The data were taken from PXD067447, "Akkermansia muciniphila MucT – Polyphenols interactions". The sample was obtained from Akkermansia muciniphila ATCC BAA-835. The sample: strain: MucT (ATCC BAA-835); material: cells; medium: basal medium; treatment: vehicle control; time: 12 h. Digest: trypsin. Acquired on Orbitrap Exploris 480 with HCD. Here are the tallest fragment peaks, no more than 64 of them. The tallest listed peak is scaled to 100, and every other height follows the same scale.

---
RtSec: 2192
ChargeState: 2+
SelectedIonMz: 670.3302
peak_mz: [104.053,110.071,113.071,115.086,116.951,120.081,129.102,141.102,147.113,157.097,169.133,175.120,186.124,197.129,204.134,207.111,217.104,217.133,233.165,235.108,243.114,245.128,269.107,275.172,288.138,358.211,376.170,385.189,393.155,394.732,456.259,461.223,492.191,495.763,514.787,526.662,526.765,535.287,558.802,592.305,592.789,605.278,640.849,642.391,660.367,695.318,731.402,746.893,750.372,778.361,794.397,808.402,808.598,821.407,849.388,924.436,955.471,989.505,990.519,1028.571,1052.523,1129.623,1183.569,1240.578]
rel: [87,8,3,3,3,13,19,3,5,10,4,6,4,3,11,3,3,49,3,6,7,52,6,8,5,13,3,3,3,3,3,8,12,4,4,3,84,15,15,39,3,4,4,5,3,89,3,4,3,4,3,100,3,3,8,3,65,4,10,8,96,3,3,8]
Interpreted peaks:
808.402	y_8
1052.523	y_10
695.318	y_7
104.053	imm(M)
526.765	y_10++
955.471	y_9
245.128	internal-PF
217.133	internal-PF-CO
592.305	y_6
129.102	a_2
535.287	y_5
120.081	imm(F)
358.211	internal-PFI
204.134	y_2
157.097	b_2
1240.578	y_12
275.172	y_3
461.223	internal-PFIC
235.108	internal-YA
288.138	b_3
147.113	y_1
186.124	y_2-H2O
376.170	internal-MPF
1183.569	y_11
207.111	internal-YA-CO
385.189	b_4
Interpretation: VGMPFICGPYAGK
Confidence in the match: very strong, 99%
Chemical formula: C62H94N14O15S2
Theoretical neutral mass: 1338.6465 Da
Mass error: -0.5 ppm
Backbone bonds with an ion: 11 of 12
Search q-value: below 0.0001
Neutral mass: 1338.646 Da
Probably mixed in: MHADLEKLLSLGKITPSLAEKLDR/4 at m/z 670.38, with y_1 175.120, b_2 269.107, y_5 660.367, y_6 731.402, y_9 1028.571, y_10 1129.623